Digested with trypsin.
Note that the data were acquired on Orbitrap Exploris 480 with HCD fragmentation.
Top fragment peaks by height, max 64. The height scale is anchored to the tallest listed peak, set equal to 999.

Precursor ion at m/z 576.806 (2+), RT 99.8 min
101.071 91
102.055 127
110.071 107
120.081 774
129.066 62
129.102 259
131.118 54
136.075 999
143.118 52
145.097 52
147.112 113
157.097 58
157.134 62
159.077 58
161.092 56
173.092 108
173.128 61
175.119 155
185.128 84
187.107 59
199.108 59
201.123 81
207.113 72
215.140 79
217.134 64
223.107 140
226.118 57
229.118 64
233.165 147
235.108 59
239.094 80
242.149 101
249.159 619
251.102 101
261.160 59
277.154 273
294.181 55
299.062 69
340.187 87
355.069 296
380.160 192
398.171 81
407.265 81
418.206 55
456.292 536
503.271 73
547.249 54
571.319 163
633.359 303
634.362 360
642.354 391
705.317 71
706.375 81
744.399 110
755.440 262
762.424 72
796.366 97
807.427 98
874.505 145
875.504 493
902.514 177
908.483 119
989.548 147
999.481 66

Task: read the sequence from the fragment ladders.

Precursor record: m/z 576.806 | charge 2+ | neutral mass 1151.597 Da.

For the y series, read from the C-terminus and start from water plus a proton (19.018):
y1 175.119: +156.101 = R
y(n) 456.292: +281.173 = an open gap
y(n) 571.319: +115.027 = D
y(n) 642.354: +71.035 = A
y(n) 755.440: +113.086 = L/I
y(n) 902.514: +147.074 = F
y(n) 989.548: +87.034 = S
Last y ion to whole peptide (MH+): 163.06 = Y

Reading the b ions from the N-terminus, with a proton (1.007) as the start:
b2 251.102: +250.095 = a gap, perhaps S + Y
b3 398.171: +147.069 = F

Putting the steps together: YSFLAD[281.173]R. This is not a full sequence. L = Leu or Ile.

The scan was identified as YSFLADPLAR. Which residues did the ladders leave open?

PLA weighs 281.174, for the gap of 281.173.
Total: 1151.598 Da calculated, 1151.597 Da from the precursor.

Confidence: very strong
Assignments: Imm-F = 120.081, Imm-Y = 136.075, LA-CO internal = 157.134, y1 = 175.119, LA internal = 185.128, SF-CO internal = 207.113, a2 = 223.107, FL-CO internal = 233.165, SF internal = 235.108, b2 = 251.102, FL internal = 261.160, y5-H2O 2+ = 277.154, b3-H2O = 380.160, b3 = 398.171, y4 = 456.292, y5 = 571.319, y6 = 642.354, y7 = 755.440, y8 = 902.514, y9 = 989.548